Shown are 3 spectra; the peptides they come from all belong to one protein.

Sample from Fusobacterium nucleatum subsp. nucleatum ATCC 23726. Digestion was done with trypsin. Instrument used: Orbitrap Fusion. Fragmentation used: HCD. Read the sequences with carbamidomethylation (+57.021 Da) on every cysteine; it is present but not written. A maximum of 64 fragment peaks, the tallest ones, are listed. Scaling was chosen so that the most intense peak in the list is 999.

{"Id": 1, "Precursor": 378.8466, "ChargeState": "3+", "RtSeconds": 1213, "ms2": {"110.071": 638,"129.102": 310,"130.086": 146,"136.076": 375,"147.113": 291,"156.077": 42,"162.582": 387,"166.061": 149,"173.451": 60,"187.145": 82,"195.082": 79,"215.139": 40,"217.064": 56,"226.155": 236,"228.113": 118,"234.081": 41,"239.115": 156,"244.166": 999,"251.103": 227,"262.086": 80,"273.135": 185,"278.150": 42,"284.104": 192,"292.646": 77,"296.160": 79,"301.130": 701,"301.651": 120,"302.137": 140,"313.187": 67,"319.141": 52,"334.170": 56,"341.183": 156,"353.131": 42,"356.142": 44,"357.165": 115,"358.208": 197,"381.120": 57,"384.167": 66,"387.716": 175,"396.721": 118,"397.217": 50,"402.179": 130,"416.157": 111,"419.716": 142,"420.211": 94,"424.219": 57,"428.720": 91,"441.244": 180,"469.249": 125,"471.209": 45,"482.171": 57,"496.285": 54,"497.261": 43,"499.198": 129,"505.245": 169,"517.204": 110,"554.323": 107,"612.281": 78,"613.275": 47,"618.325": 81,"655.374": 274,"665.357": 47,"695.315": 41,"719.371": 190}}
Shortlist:
#1 N[+0.9840]YHTLM[+15.9949]NPK, 98%
Fragment annotation: imm(H) = 110.071 | y1-H2O+ = 129.102 | y1-NH3+ = 130.086 | imm(Y) = 136.076 | y1+ = 147.113 | TL-CO internal = 187.145 | TL internal = 215.139 | y2-H2O+ = 226.155 | HT internal = 239.115 | y2+ = 244.166 | a2+ = 251.103 | M[+15.9949]N internal = 262.086 | YH-CO internal = 273.135 | YH internal = 301.130 | y3-NH3+ = 341.183 | y3+ = 358.208 | YHT-H2O internal = 384.167 | y7-CH4SO++ = 396.721 | YHT internal = 402.179 | b3+ = 416.157 | y7-H2O++ = 419.716 | y7-NH3++ = 420.211 | y7++ = 428.720 | y4-CH4SO+ = 441.244 | b4-H2O+ = 499.198 | y4+ = 505.245 | b4+ = 517.204 | b5-H2O+ = 612.281 | y5+ = 618.325 | y6-CH4SO+ = 655.374 | y6+ = 719.371

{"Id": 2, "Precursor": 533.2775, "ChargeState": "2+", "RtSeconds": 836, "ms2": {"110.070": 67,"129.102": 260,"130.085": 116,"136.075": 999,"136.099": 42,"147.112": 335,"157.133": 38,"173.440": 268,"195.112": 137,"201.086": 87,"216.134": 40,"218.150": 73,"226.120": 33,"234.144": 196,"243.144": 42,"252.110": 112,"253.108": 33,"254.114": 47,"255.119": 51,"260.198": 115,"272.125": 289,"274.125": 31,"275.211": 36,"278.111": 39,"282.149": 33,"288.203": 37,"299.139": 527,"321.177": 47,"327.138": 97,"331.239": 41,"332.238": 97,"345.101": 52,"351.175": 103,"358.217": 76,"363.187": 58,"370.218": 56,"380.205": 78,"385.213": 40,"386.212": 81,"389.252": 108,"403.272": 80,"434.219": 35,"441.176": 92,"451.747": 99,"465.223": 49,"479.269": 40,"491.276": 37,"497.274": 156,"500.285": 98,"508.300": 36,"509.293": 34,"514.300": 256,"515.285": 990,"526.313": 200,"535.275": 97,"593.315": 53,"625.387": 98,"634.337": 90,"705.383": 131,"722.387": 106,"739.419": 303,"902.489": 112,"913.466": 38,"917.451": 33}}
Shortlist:
#1 YYNVHNKK, 99%
Fragment annotation: imm(H) = 110.070 | y1-H2O+ = 129.102 | y1-NH3+ = 130.085 | imm(Y) = 136.075 | y1+ = 147.112 | NK internal = 243.144 | HN internal = 252.110 | y2+ = 275.211 | a2+ = 299.139 | b2+ = 327.138 | y6++ = 370.218 | HNK internal = 380.205 | y3+ = 389.252 | b3+ = 441.176 | y7++ = 451.747 | NVHN internal = 465.223 | y4-H2O+ = 508.300 | y4-NH3+ = 509.293 | y4+ = 526.313 | y5+ = 625.387 | y6-NH3+ = 722.387 | y6+ = 739.419 | y7+ = 902.489

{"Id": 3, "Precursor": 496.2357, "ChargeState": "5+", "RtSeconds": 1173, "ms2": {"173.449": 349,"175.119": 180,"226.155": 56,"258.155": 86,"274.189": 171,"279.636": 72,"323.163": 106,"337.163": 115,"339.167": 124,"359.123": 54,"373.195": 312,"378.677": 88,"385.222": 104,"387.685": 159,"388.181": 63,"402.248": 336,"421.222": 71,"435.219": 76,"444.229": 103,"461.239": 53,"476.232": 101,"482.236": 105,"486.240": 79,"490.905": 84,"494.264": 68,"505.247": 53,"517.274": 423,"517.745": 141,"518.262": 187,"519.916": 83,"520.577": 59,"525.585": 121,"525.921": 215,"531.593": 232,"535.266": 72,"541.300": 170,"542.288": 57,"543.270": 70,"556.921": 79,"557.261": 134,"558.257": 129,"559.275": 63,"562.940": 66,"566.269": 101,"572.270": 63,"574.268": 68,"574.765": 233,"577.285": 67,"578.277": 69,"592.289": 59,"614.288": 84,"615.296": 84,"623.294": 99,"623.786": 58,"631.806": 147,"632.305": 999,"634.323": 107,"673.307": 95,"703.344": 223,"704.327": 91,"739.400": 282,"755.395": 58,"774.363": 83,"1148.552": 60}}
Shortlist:
#1 TRN[+0.9840]YHTLM[+15.9949]NPKDSQAADDQVR, 85%
#2 something else, 15%
Fragment annotation: y1+ = 175.119 | PK internal = 226.155 | b2+ = 258.155 | y2+ = 274.189 | b5++ = 337.163 | DDQ internal = 359.123 | b6-H2O++ = 378.677 | y3-NH3+ = 385.222 | b6++ = 387.685 | y3+ = 402.248 | b7-H2O++ = 435.219 | b7++ = 444.229 | y9-H2O++ = 486.240 | y4+ = 517.274 | b8++ = 517.745 | b13+++ = 525.921 | b9++ = 574.765 | b15+++ = 592.289 | y5-H2O+ = 614.288 | b10++ = 623.294 | y5+ = 632.305 | b5+ = 673.307 | y6+ = 703.344 | b6+ = 774.363

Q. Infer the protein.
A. Major outer membrane protein (HMPREF0397_1003, D5RCR8).

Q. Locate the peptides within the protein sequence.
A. TRNYHTLMNPKDSQAADDQVR (112-132), NYHTLMNPK (114-122), YYNVHNKK (243-250).

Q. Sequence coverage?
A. 29 of 368 amino acid residues (8%).